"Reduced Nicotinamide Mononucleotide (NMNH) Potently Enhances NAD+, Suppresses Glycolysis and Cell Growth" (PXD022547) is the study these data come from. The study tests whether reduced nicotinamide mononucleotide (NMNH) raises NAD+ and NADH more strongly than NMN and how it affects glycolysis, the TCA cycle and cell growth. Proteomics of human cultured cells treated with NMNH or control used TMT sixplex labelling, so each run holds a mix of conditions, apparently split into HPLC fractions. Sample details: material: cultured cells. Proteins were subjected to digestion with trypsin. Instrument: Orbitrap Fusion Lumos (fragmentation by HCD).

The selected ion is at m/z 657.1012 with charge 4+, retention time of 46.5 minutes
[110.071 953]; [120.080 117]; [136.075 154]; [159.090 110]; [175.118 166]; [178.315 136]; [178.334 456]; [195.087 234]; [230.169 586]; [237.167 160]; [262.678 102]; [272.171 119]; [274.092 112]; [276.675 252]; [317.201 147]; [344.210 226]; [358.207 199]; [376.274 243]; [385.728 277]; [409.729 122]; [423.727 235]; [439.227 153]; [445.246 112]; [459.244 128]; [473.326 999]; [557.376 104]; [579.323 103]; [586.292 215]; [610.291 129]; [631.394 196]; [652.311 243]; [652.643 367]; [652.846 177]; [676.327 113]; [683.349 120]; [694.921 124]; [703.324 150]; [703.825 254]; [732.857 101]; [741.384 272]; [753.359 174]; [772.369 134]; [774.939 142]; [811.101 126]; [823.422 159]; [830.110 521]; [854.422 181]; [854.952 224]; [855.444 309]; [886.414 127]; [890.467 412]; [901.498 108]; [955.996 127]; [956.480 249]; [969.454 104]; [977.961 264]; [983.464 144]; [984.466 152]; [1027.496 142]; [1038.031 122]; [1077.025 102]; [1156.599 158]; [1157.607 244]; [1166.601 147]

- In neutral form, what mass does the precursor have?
  Neutral mass: 2624.376 Da; formula: (m/z − 1.00728) × 4.

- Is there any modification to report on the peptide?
  Yes. The peptide carries the following: a TMT 6/10/11-plex tag on K3, carbamidomethylation on C7, carbamidomethylation on C8 and a TMT 6/10/11-plex tag on K18.

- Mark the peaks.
  y1 +K(+229.16) (376.274); y2 +P (473.326); y2++ (237.167); y10++ (694.921); y11++ +C(+57.02) (774.939); y12++ +C(+57.02) (854.952); y13++ +A (890.467); y14++ +M (955.996); y16+++ +K(+229.16)Y (811.101); y17+++ +G (830.110); b2 +HG (195.087); b3++ +K(+229.16) (276.675); b4++ +Y (358.207); b5++ +M (423.727); b6++ +A (459.244); b14++ (977.961); b14+++ (652.311); b15++ +V (1027.496); b16++ +V (1077.025); b14-NH3++ (969.454); parent-NH3++++ (652.846); immonium H (110.071); immonium Y (136.075); cleaved tag (230.169); b14+++ 13C (652.643)

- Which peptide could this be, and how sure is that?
  #1 HGK(+229.16)YMAC(+57.02)C(+57.02)LLYRGDVVPK(+229.16) 0.99

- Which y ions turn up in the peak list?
  y1, y2, y10, y11, y12, y13, y14, y16 and y17.

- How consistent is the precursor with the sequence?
  Error in ppm: -1.5 (calculated m/z 657.1022).

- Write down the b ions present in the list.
  b2, b3, b4, b5, b6, b14, b15 and b16.